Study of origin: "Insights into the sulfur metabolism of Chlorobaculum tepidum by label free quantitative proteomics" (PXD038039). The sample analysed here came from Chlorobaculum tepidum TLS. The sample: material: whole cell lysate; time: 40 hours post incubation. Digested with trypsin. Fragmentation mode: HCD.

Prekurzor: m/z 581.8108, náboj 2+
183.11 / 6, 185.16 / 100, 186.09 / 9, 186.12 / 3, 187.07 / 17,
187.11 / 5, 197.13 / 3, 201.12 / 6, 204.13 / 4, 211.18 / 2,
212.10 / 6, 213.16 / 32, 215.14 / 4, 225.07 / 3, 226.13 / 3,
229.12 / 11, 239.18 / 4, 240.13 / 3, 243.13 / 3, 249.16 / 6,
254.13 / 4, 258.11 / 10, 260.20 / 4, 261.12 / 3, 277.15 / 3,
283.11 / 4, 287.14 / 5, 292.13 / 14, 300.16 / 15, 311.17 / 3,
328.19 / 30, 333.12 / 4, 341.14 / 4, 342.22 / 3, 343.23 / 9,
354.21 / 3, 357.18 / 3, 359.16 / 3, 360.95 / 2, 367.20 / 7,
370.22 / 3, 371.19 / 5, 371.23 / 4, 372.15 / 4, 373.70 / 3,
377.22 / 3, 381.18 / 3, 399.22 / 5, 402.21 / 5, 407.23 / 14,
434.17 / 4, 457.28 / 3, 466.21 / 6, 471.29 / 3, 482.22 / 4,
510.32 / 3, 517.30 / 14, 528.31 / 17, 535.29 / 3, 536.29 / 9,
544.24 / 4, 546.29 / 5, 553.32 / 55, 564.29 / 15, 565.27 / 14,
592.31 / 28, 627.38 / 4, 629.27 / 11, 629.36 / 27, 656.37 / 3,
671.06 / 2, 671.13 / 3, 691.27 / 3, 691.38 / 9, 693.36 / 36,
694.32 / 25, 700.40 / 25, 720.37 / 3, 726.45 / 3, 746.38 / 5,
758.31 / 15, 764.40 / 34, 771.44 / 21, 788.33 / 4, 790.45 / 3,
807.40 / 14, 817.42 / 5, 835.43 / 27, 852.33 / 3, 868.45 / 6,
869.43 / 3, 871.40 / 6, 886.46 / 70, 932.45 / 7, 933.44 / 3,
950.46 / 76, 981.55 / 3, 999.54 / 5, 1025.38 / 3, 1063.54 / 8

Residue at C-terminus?
Lysine, symbol K.

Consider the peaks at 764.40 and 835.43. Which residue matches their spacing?
The residue mass of alanine (A) is 71.04, which matches the gap of 71.03.

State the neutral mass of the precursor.
Evaluating 2 × (m/z − 1.00728) gives 1161.607 Da.

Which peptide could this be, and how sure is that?
1) VLDAATGQM[+15.9949]LK - 99%

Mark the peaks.
185.16: a2+, 950.46: y9+, 886.46: y9-CH4SO+, 693.36: y6+, 764.40: y7+, 213.16: b2+, 328.19: b3+, 592.31: y5+, 835.43: y8+, 629.36: y6-CH4SO+, 700.40: y7-CH4SO+, 771.44: y8-CH4SO+, 528.31: y5-CH4SO+, 300.16: int LDA, 407.23: y3+, 258.11: int DAA, 343.23: y3-CH4SO+, 1063.54: y10+, 932.45: y9-H2O+, 371.19: int LDAA, 999.54: y10-CH4SO+, 287.14: int TGQ, 817.42: y8-H2O+, 746.38: y7-H2O+, 399.22: b4+, 333.12: int GQM[+15.9949], 260.20: y2+, 434.17: int TGQM[+15.9949], 371.23: a4+, 535.29: y4+, 359.16: int DAAT, 471.29: y4-CH4SO+, 933.44: y9-NH3+, 373.70: y7-H2O++

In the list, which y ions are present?
y2, y3, y4, y5, y6, y7, y8, y9 and y10.